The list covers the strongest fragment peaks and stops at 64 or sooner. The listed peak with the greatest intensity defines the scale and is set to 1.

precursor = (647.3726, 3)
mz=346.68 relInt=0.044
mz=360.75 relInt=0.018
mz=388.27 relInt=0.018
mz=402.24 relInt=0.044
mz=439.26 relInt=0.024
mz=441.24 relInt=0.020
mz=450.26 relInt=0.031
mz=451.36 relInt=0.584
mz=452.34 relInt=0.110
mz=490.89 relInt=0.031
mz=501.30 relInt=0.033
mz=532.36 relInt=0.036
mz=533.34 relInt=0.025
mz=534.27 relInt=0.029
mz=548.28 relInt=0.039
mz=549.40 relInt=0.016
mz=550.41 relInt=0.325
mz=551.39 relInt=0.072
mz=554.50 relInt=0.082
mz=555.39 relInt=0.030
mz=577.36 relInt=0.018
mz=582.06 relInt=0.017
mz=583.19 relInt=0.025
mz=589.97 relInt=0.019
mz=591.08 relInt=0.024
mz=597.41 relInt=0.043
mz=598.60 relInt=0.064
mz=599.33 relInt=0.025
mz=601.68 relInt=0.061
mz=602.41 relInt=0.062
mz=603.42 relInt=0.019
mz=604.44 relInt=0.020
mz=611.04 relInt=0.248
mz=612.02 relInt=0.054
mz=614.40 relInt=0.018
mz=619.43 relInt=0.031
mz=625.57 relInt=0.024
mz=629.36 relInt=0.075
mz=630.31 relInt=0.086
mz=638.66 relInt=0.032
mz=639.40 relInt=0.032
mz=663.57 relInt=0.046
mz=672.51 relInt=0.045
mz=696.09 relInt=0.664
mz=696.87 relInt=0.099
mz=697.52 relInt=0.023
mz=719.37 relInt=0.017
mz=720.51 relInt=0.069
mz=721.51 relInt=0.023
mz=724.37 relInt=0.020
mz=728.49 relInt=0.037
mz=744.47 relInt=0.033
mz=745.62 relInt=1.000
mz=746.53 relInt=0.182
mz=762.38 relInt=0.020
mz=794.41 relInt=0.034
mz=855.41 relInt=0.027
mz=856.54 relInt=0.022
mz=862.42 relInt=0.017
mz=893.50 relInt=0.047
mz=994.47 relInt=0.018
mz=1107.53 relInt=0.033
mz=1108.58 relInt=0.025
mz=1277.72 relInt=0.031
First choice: (ac)-GDILAHESELLGLVK(tmtpro)
Reliability: very high, 99%
Not ruled out: n/a
Mods: acetylation on the N-terminus and a TMTpro tag on K15; Chemical formula: C81[13C]7H147N19[15N]2O27; Theoretical neutral mass: 1939.0951 Da; Intensity explained: 67%; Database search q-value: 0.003; From protein: LisH domain-containing protein ARMC9 (ARMC9, Q7Z3E5); Organism: Homo sapiens; Measured neutral mass: 1939.096 Da; Order taken from the database: G1-L4, A5-E9
Ion assignments: 451.36 y(1), 550.41 y(2), 663.57 y(3), 720.51 y(4), 441.24 b(4), 994.47 b(9), 1107.53 b(10), 554.50 b(10)^2, 611.04 b(11)^2, 1277.72 b(12), 639.40 b(12)^2, 696.09 b(13)^2, 745.62 b(14)^2, 630.31 b(12)-18^2, 452.34 y(1) isotope, 551.39 y(2) isotope, 721.51 y(4) isotope, 1108.58 b(10) isotope

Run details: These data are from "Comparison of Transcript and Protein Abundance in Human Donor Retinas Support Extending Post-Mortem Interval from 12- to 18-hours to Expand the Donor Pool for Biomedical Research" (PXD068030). The sample material stems from Homo sapiens. Sample details: material: retina (macular punch inferior to fovea); mixed in multiplex: post-mortem interval 12 h and 18 h, 7 donors; fraction: high pH fraction 22% acetonitrile. The digestion used trypsin. Instrument = Orbitrap Eclipse; fragmentation = CID. Fragment tolerance: 0.5 m/z.